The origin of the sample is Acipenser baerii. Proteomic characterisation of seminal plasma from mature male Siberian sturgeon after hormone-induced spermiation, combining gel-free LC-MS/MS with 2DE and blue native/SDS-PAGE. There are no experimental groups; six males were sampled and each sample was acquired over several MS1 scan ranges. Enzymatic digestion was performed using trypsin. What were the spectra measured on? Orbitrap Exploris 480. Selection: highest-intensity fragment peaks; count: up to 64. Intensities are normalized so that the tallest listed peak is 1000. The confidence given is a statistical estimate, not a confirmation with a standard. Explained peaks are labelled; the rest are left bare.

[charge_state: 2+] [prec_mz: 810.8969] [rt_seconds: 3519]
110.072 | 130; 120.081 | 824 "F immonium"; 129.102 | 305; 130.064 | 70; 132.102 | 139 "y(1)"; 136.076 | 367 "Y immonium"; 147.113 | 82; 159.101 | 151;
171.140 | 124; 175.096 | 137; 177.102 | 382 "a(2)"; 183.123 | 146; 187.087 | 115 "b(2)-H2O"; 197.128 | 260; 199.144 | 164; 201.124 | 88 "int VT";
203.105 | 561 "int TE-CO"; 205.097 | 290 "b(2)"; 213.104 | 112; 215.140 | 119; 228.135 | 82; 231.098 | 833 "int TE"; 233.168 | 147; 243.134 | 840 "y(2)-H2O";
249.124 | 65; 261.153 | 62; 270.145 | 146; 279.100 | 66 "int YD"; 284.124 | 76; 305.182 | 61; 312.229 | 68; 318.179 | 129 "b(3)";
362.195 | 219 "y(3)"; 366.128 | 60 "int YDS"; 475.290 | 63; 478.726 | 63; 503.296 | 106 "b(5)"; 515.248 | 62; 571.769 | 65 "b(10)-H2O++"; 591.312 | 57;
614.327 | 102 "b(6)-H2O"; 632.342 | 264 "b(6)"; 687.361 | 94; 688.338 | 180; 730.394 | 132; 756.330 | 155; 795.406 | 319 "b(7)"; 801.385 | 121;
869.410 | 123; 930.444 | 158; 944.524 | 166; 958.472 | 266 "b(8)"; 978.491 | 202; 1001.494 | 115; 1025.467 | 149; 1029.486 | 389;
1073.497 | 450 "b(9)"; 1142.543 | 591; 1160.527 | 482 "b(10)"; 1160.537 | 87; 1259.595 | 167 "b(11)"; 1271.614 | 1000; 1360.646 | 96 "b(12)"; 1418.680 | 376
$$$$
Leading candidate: GFLGKEYYDSVTEL
ID confidence: 0.99
Molecular formula: C75H109N15O25
Share of listed intensity explained: 52%
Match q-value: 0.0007
Cleavage: one end was not made by the enzyme
Stretches of unproven order: G1-F2, G4-K5